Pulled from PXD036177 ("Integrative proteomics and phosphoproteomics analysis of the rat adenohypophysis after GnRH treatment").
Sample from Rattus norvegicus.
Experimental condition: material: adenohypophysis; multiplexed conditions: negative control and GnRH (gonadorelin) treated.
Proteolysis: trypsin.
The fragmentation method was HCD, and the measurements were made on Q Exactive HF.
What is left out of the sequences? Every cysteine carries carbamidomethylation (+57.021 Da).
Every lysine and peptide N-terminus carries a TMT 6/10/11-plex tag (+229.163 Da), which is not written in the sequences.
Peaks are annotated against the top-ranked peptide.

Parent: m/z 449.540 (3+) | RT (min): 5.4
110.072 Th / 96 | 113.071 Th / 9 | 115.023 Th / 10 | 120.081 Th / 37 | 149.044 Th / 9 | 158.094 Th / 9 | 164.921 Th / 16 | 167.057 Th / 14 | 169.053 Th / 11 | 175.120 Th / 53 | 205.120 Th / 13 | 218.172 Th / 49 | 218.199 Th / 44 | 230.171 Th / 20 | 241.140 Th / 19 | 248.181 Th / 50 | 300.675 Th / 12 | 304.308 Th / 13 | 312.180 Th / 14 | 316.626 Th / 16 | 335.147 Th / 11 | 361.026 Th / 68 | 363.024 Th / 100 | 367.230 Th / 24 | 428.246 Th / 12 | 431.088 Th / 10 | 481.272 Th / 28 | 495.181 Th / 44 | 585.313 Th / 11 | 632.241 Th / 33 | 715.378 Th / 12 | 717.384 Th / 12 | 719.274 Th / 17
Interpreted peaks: 110.072 is Imm-H, 120.081 is Imm-F, 158.094 is y1-NH3, 175.120 is y1, 230.171 is intact tag, 241.140 is b2 2+, 316.626 is y4 2+, 335.147 is y2, 367.230 is b1, 481.272 is b2, 495.181 is y3, 632.241 is y4, 715.378 is b4, 719.274 is y5
Shortlist:
- HNFSHCCR | near certain
PTMs: only the fixed ones
Elemental formula: C52[13C]4H84N19[15N]O15S2
Backbone bonds with an ion: 7 of 7
Organism: Rattus norvegicus
Observed mass: 1345.598 Da
Stretches of unproven order: none